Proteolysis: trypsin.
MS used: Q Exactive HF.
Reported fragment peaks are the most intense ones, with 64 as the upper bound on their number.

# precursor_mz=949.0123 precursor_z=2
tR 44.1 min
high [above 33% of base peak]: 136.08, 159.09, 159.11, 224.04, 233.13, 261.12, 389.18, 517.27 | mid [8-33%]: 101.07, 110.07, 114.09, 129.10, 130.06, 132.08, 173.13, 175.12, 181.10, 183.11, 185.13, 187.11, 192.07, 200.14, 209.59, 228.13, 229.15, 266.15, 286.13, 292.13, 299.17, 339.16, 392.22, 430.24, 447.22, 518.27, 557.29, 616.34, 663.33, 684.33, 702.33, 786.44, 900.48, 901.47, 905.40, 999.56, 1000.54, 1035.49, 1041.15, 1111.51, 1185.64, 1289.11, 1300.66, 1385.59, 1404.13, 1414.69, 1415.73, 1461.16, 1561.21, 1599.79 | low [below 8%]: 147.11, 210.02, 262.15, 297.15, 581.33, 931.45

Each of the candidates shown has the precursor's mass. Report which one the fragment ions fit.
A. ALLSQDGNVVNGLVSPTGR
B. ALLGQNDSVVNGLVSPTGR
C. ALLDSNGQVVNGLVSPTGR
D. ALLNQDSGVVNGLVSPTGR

B; ALLGQNDSVVNGLVSPTGR.

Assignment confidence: near certain
Peak annotations:
imm(Q): 101.07
y1: 175.12
b2: 185.13
y4: 430.24
y5: 517.27
y6: 616.34
y8: 786.44
y9: 900.48
y10: 999.56
y12: 1185.64
y13: 1300.66
y16: 1599.79